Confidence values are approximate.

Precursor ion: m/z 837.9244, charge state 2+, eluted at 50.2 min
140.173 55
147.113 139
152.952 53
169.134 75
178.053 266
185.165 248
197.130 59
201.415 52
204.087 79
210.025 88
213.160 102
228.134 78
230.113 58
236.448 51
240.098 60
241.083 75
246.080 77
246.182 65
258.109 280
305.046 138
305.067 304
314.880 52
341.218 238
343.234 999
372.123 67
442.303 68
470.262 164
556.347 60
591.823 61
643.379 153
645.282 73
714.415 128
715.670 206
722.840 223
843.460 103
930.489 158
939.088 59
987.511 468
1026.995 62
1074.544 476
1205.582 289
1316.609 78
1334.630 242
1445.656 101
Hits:
- LVQEMSGSEASNVPVK, confident
Mods: none
Chemical formula: C70H119N19O26S
Theoretical neutral mass: 1673.8294 Da
Explained intensity: 74%
Bonds covered: 14 of 15
Precursor neutral mass: 1673.834 Da
Termini: one end was not made by the enzyme
Residues whose order the peaks leave open: L1-V2
Explained peaks:
140.173 55 n/a
147.113 139 y1
152.952 53 n/a
169.134 75 VP-28 internal
178.053 266 n/a
185.165 248 a2
197.130 59 VP internal
201.415 52 n/a
204.087 79 n/a
210.025 88 n/a
213.160 102 b2
228.134 78 VQ internal
230.113 58 QE-28 internal
236.448 51 n/a
240.098 60 QE-18 internal
241.083 75 n/a
246.080 77 n/a
246.182 65 y2
258.109 280 QE internal
305.046 138 n/a
305.067 304 n/a
314.880 52 n/a
341.218 238 b3
343.234 999 y3
372.123 67 n/a
442.303 68 y4
470.262 164 b4
556.347 60 y5
591.823 61 n/a
643.379 153 y6
645.282 73 n/a
714.415 128 y7
715.670 206 n/a
722.840 223 y14-18^2+
843.460 103 y8
930.489 158 y9
939.088 59 n/a
987.511 468 y10
1026.995 62 n/a
1074.544 476 y11
1205.582 289 y12
1316.609 78 y13-18
1334.630 242 y13
1445.656 101 y14-17

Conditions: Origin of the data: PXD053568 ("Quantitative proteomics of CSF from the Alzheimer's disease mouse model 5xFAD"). Organism: Mus musculus. Sample details: material: cerebrospinal fluid. Enzyme: trypsin. The measurements used Q Exactive HF as the mass spectrometer and HCD for fragmentation.